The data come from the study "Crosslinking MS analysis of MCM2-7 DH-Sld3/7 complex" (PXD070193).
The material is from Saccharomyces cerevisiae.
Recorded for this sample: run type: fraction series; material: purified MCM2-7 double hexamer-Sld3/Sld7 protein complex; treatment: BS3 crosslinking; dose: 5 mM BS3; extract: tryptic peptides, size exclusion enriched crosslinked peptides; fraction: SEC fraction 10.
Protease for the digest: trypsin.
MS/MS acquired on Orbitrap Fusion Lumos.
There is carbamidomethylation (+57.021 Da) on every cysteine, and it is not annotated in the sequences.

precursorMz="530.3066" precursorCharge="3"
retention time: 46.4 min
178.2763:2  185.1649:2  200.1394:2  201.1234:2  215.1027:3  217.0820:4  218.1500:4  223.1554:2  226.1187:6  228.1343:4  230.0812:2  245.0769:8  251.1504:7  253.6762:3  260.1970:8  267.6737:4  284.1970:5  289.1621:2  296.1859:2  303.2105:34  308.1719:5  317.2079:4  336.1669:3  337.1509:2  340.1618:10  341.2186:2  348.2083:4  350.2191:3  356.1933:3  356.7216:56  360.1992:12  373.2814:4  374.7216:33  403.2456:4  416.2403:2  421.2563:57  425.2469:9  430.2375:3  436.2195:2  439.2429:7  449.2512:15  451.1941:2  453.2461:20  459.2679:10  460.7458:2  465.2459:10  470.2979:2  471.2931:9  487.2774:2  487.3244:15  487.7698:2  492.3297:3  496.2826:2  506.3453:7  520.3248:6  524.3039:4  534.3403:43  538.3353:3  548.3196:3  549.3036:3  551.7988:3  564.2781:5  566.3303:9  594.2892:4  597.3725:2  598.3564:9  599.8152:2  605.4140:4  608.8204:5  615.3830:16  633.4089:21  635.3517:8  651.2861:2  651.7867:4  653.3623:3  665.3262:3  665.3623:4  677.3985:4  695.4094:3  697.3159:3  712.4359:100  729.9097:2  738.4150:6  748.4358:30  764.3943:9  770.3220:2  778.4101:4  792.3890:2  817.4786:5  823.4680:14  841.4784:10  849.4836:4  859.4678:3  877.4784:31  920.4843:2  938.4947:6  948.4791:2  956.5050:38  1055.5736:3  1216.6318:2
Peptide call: LK(+42.01)HLVDEPQNLIK
Certainty: medium, 80%
Lower-ranked matches: (+42.01)-LKHLVDEPQNLIK - very low, 10%
These differ only in where the modification sits.
Taxon: Bos taurus
Peak assignments (best match): 712.4359 y6, 421.2563 b3, 356.7216 y6(2+), 534.3403 b4, 956.5050 y8, 374.7216 b6(2+), 877.4784 b7, 748.4358 b6, 633.4089 b5, 453.2461 PQNL internal, 615.3830 y5, 487.3244 y4, 823.4680 y7-18, 465.2459 HLVD internal, 340.1618 PQN internal, 841.4784 y7, 566.3303 PQNLI internal, 598.3564 y5-17, 260.1970 y2, 245.0769 DE internal, 506.3453 a4, 251.1504 HL internal, 439.2429 b7(2+), 226.1187 PQ internal, 938.4947 y8-18, 738.4150 y12(2+), 520.3248 K(+42.01)HLV internal, 284.1970 b2, 608.8204 b10(2+), 308.1719 K(+42.01)H internal, 403.2456 b3-18, 348.2083 y6-17(2+), 267.6737 b4(2+), 524.3039 parent-18(3+), 317.2079 b5(2+), 217.0820 DE-28 internal, 605.4140 a5, 373.2814 y3, 849.4836 a7, 228.1343 NL internal, 665.3623 b11(2+), 859.4678 b7-18, 551.7988 b9(2+), 350.2191 HLV internal, 1055.5736 y9, 215.1027 VD internal, 430.2375 b7-18(2+), 695.4094 y6-17, 653.3623 y11(2+), 356.1933 QNL internal, 223.1554 HL-28 internal, 1216.6318 b10, 599.8152 b10-18(2+), 200.1394 NL-28 internal, 341.2186 NLI internal, 487.7698 b8(2+), 470.2979 y4-17